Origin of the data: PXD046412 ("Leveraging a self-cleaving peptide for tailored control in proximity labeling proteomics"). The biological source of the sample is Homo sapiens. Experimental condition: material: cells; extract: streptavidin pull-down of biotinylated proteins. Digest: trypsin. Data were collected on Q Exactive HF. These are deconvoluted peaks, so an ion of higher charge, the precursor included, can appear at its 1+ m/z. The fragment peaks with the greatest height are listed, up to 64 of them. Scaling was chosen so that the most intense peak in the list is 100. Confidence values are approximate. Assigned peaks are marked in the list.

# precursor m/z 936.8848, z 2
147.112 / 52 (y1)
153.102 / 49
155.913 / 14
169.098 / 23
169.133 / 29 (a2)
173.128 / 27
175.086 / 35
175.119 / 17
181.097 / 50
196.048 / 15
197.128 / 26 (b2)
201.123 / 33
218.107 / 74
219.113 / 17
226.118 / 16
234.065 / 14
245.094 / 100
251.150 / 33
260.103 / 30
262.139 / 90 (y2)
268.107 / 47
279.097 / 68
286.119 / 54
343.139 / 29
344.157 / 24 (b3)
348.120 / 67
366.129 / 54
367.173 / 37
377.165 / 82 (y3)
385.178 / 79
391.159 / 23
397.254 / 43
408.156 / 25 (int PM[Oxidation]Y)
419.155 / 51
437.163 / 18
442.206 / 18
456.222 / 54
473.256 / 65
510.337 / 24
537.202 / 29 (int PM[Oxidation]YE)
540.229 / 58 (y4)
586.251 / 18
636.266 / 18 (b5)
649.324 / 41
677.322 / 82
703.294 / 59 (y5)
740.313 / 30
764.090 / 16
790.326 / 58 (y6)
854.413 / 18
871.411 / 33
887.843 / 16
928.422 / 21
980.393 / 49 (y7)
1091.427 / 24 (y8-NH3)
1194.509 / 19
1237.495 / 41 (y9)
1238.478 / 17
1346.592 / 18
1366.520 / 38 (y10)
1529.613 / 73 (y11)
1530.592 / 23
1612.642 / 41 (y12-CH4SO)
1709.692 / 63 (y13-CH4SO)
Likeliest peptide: VPM[Oxidation]YEEQW[Trp->Kynurenin]SYYDDK [0.90]
Modifications: oxidation on M3 and oxidation to kynurenine on W8
Chemical formula: C84H113N17O30S
Calculated monoisotopic mass: 1871.7560 Da
Precursor mass error: -0.5 ppm
Share of listed intensity explained: 35%
Protein match: Tight junction protein 1 (TJP1, Q07157)
Organism: Homo sapiens
Measured neutral mass: 1871.755 Da